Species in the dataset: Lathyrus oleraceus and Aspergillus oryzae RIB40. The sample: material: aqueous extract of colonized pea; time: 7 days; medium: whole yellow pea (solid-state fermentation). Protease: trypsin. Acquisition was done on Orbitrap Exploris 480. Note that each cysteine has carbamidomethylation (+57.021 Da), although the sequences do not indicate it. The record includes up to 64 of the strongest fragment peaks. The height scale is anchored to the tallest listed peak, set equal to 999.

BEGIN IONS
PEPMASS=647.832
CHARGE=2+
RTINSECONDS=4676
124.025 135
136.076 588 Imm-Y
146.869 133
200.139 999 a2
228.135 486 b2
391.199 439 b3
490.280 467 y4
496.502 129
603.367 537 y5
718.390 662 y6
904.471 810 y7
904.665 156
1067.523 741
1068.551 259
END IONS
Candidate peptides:
* NLYWDIPAFR [firm]
Calculated mass: 1293.6506 Da
Intensity explained: 76%
Bonds covered: 5 of 9
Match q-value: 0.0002
Protein: DNA, SC012 (AO090012000247, Q2UDA9)
Residues: 117-126
Species: Aspergillus oryzae
Observed mass: 1293.649 Da